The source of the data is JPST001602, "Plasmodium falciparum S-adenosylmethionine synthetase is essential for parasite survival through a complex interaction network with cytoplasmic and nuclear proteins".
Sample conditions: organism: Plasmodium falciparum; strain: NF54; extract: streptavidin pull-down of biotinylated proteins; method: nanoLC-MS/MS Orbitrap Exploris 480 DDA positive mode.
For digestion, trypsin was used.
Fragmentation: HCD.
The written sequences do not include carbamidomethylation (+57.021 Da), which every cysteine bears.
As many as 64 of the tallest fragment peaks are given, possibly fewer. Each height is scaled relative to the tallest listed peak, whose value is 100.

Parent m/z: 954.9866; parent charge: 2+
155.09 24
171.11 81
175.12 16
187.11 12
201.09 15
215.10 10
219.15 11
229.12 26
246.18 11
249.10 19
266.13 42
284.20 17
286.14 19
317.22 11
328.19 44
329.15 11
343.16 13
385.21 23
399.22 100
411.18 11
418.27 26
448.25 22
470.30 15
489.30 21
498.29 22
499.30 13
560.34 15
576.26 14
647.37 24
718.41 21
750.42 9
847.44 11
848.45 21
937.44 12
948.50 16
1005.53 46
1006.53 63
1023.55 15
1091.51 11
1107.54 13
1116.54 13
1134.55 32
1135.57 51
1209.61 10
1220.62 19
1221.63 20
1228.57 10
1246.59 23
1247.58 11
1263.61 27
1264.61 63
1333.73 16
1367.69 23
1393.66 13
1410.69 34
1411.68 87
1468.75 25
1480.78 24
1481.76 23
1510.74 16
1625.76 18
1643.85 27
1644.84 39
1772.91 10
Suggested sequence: HQYFILNNEGIEYLR
Conf.: 0.90
Other contenders: none
Calculated monoisotopic mass: 1907.9530 Da; Precursor error: +3.0 ppm; Cleavages seen: 7 of 14; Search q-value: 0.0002; Observed mass: 1907.959 Da
Peak assignments:
y1 175.12
y6 750.42
y9 1107.54
y10 1220.62
y11 1333.73
y12 1480.78
y13 1643.85
b2 266.13
b4 576.26
b2-NH3 249.10
b3-H2O 411.18
y10 13C 1221.63
Likely interfering peptide: AVLDVFEEGTEASAATAVK [z=2] - b2 171.11, y2 246.18, b3 284.20, b4 399.22, y4 418.27, y5 489.30, b5 498.29, y6 560.34, y7 647.37, y8 718.41, y10 948.50, y11 1005.53, y13 1263.61, y14 1410.69